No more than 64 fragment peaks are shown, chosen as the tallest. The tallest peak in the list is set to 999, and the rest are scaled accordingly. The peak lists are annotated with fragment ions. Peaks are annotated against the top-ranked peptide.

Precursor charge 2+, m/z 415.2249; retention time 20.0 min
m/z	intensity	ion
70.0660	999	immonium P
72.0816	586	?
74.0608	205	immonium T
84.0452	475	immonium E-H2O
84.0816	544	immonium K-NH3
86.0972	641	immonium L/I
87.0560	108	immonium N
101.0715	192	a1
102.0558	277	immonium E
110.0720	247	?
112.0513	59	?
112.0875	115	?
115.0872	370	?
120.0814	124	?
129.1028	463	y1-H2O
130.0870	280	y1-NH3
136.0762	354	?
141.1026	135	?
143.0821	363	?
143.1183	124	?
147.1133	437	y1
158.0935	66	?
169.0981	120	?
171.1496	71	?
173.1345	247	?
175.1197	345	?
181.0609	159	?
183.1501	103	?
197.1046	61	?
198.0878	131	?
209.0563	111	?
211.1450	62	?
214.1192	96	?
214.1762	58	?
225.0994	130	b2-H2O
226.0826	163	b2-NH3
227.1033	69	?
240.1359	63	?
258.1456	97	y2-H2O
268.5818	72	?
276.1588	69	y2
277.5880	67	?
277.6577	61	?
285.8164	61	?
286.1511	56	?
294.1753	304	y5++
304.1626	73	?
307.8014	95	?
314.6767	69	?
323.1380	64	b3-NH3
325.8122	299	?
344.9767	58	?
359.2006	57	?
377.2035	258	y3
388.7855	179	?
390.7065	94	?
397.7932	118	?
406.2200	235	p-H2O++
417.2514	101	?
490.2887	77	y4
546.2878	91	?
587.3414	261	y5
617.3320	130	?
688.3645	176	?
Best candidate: QNPLTEK (confident, 99%)
Mods: none
Chemical formula: C35H60N10O13
Theoretical neutral mass: 828.4341 Da
Precursor mass error: +1.3 ppm
Intensity explained: 51%
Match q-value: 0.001
From protein: G-protein coupled receptor 183 (GPR183, P32249)
Residues: 229-235
Organism: Homo sapiens
Order not fixed by the main ion series: Q1-N2

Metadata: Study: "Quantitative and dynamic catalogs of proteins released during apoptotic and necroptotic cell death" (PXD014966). The sample derives from Homo sapiens. The sample: time: 3 h; method: label-free. Proteolysis: trypsin. Ion dissociation was performed by HCD.